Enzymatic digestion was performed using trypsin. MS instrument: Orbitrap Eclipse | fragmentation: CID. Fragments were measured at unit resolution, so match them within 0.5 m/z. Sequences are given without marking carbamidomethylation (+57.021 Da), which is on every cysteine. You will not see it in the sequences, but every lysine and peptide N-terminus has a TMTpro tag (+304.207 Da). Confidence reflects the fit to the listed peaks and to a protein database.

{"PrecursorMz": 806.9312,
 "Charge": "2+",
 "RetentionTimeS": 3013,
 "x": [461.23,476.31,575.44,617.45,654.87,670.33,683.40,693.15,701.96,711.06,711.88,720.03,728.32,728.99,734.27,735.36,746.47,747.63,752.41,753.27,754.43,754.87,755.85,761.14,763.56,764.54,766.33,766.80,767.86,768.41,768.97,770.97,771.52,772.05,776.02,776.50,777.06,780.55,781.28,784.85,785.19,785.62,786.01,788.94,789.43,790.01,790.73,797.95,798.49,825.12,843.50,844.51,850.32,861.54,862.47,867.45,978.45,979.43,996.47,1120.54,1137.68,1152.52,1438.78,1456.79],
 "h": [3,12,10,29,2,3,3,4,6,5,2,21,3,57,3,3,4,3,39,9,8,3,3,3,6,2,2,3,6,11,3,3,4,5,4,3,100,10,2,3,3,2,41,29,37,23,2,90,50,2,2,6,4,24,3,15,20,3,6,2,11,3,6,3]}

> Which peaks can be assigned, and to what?
precursor-H2O++ 797.95; y6 752.41; b2 617.45; b4 861.54; b9++ 720.03; y8-H2O 978.45; y7 867.45; y4 476.31; b6 1137.68; y6 isotope 753.27; b4-NH3 844.51; b9 1438.78; y8 996.47; b3 746.47; y7-NH3 850.32; b4 isotope 862.47; y9 1152.52; b1 461.23; b4-H2O 843.50; b6-NH3 1120.54

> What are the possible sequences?
  RREDFEAMVR, confident

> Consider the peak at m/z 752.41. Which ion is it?
You are looking at y6 at m/z 752.41, which corresponds to the last 6 residues (FEAMVR), charge 1+.

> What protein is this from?
Antibiotic biosynthesis monooxygenase domain protein (KY5_6673, A0A291QJ06), residues 67 to 76.

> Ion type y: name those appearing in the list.
y4, y6, y7, y8 and y9.